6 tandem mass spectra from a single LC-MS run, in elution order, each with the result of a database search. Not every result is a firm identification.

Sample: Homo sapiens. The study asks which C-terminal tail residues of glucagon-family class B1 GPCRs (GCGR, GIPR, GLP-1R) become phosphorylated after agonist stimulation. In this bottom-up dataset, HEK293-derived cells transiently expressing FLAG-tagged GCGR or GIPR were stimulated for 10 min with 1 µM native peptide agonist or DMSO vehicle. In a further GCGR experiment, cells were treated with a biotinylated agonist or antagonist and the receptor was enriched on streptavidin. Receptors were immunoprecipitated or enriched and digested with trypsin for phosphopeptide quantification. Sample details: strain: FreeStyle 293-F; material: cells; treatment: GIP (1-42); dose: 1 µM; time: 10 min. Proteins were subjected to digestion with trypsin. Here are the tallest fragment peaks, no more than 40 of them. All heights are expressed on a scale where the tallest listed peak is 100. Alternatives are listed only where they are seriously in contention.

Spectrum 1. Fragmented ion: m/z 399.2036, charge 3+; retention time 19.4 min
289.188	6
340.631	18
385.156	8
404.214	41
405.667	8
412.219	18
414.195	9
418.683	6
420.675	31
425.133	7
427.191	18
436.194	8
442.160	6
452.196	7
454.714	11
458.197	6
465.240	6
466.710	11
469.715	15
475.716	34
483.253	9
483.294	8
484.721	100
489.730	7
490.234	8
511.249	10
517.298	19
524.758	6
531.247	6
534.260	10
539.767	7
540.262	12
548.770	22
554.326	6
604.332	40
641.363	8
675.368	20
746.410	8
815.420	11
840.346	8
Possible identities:
#1 VKPSAASIDAAK and a calcium ion in place of two protons (+37.947 Da), position not fixed by the fragments | 0.90
Matched peaks:
484.721  y10++
475.716  y10-H2O++
548.770  y11++
427.191  y9-H2O++
540.262  y11-NH3++
414.195  internal PSAAS
641.363  b7
436.194  y9++
483.294  b5
425.133  y4-NH3
489.730  b10++
539.767  y11-H2O++
554.326  b6
289.188  y3
442.160  y4

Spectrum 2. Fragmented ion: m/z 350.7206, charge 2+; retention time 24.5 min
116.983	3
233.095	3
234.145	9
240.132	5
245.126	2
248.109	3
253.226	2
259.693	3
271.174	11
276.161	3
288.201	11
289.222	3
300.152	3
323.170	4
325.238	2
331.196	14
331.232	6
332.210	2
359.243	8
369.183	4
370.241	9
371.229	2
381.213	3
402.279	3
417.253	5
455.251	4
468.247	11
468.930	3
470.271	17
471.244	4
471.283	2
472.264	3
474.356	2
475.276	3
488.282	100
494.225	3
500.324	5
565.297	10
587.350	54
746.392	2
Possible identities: unidentified

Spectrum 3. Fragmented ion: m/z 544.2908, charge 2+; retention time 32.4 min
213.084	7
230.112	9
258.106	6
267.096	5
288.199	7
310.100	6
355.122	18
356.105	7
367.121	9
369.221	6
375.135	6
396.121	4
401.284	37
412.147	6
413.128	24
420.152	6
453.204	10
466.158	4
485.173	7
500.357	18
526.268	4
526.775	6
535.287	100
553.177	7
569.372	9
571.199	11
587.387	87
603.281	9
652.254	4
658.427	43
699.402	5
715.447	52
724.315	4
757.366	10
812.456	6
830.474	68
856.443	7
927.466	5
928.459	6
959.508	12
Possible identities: no peptide assigned

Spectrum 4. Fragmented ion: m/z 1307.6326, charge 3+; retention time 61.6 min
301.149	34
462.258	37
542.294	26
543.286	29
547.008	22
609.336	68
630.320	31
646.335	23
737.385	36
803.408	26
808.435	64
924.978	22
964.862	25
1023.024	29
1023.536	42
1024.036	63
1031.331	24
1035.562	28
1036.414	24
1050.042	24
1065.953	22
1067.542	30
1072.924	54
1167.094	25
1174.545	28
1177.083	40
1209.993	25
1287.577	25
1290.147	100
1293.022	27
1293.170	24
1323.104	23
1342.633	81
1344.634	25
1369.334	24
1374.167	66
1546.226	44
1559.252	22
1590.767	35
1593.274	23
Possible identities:
#1 QSVNISLSGC(cam)QPAPEGYSPTLQ(deam)WQQQQVAQFSTVR | 0.35
#2 QSVNISLSGC(cam)QPAPEGYSPTLQWQ(deam)QQQVAQFSTVR | 0.20
#3 QSVNISLSGC(cam)QPAPEGYSPTLQWQQQ(deam)QVAQFSTVR | 0.15
#4 QSVNISLSGC(cam)QPAPEGYSPTLQWQQ(deam)QQVAQFSTVR | 0.15
Positional isomers that this scan does not fully resolve.
Matched peaks (top candidate):
1290.147  y22++
1342.633  b13
609.336  y5
1374.167  y24++
808.435  y7
1024.036  y17++ M+1
1023.536  y17++
1177.083  y20++
737.385  y6
301.149  internal SVN
1035.562  y9
1174.545  b11
803.408  y13++
542.294  b5
646.335  y11++

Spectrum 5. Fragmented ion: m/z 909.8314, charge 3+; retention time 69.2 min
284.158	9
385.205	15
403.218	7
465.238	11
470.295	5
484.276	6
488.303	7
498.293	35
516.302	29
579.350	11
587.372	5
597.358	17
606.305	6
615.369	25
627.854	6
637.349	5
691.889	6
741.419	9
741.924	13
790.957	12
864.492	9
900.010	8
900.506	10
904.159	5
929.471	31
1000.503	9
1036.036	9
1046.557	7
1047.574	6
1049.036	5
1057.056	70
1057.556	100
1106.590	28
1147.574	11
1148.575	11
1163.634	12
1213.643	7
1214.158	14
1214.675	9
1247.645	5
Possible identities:
#1 STLTLVPLLGVHEVVFAPVTEEQAR with a sodium ion in place of a proton (+21.982 Da); the site is not settled | 0.40
Matched peaks:
1057.556  y19++ M+1
1057.056  y19++
498.293  b5-H2O
929.471  y8
516.302  b5
1106.590  y20++
615.369  b6
597.358  b6-H2O
385.205  b4-H2O
741.924  b14++ M+1
790.957  b15++
1148.575  y10 M+1
465.238  y8++
1147.574  y10
900.506  b17++ M+1
1000.503  y9
741.419  b14++
864.492  b16++
284.158  b3-H2O
900.010  b17++
403.218  b4
1213.643  y22++
691.889  b13++
904.159  precursor-NH3+++
587.372  a6

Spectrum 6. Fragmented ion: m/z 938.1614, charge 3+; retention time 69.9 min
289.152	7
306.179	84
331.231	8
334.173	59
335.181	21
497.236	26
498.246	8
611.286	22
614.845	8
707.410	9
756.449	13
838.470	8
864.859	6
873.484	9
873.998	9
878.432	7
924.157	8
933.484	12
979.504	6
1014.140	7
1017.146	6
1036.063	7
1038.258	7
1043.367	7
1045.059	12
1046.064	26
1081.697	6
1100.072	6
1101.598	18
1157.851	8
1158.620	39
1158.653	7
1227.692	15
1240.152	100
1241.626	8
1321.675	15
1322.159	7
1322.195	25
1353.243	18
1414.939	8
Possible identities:
#1 (cam)-LYYNLDDIAYVGKPLVDIETEALK | 0.40
Matched peaks:
1240.152  y22++
306.179  a2
334.173  b2
1158.620  y21++
497.236  b3
611.286  b4
1101.598  y20++
1321.675  y23++
1227.692  y11
756.449  y14++
1045.059  y19++
873.484  y16++
1241.626  b21++
331.231  y3
1036.063  y19-H2O++